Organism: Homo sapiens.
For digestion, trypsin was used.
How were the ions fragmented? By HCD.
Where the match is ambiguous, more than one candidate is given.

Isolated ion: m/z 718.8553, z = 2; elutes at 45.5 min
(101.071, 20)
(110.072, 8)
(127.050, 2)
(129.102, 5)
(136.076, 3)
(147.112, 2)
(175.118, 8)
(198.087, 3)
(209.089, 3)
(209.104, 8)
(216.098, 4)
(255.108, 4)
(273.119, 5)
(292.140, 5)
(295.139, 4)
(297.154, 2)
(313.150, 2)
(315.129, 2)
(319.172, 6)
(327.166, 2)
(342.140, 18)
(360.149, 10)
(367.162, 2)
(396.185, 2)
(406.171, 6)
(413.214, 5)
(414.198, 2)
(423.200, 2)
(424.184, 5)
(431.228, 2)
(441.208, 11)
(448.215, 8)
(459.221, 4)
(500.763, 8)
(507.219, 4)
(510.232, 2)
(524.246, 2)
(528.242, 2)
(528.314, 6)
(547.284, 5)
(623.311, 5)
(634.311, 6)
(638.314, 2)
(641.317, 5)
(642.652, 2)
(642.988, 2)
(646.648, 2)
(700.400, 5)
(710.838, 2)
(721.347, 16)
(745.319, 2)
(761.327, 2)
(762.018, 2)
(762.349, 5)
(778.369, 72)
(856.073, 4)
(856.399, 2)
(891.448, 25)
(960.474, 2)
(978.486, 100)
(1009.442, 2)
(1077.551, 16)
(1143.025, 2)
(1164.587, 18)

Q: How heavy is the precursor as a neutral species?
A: From (m/z − 1.00728) × 2 we get 1435.696 Da.

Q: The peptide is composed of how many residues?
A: Residue count: 15.

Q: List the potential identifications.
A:
#1 GSQSVSLGSSVESGR (confidence 0.99)

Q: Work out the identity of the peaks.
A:
101.071	Q immonium
127.050	b2-H2O
175.118	y1
198.087	internal-SQ-H2O
216.098	internal-SQ
255.108	b3-H2O
273.119	b3
319.172	y3
342.140	b4-H2O
360.149	b4
431.228	a5
441.208	b5-H2O
448.215	y4
459.221	b5
528.242	b6-H2O
547.284	y5
634.311	y6
638.314	y13-NH3^2+
641.317	b7-H2O
721.347	y7
778.369	y8
891.448	y9
960.474	y10-H2O
978.486	y10
1077.551	y11
1164.587	y12

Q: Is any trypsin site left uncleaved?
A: Missed cleavages: none.

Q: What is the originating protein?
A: Centrosomal protein of 164 kDa (CEP164, Q9UPV0), residues 163 to 177.

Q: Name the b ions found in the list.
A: b3, b4 and b5.

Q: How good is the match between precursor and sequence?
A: The calculated m/z equals 718.8524; accordingly, the error equals +4.0 ppm.